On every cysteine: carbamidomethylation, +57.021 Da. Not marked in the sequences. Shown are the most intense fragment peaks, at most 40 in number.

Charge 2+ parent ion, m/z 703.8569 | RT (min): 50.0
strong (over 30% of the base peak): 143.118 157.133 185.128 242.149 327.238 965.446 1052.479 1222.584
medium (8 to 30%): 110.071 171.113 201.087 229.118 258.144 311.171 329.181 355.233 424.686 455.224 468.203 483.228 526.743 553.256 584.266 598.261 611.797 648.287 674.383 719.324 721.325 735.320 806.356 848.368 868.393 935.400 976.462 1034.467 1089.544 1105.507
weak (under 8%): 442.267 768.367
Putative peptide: ALGISPFHEHAEV
Certainty: 99%
Formula: C64H95N17O19; Monoisotopic mass: 1405.6990 Da; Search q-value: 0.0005; From protein: Transthyretin (TTR, P02766); Protein positions: 101-113; Measured neutral mass: 1405.699 Da; Termini: one end was not made by the enzyme
Annotation: 455.224 (y4), 584.266 (y5), 721.325 (y6), 868.393 (y7), 965.446 (y8), 483.228 (y8(2+)), 1052.479 (y9), 526.743 (y9(2+)), 1222.584 (y11), 611.797 (y11(2+)), 185.128 (b2), 242.149 (b3), 355.233 (b4), 442.267 (b5), 1089.544 (b10), 229.118 (y2-H2O), 1034.467 (y9-H2O), 157.133 (a2), 327.238 (a4), 143.118 (int. LG-CO), 171.113 (int. LG), 201.087 (int. AE), 258.144 (int. GIS), 648.287 (int. PFHEH), 719.324 (int. PFHEHA), 110.071 (immonium H)

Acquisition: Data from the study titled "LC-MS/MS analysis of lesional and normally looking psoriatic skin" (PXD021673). This sample is of Homo sapiens origin. Sample conditions: material: healthy skin; clinical group: healthy volunteer. Digestion was done with trypsin. Instrument and fragmentation method: Q Exactive, HCD.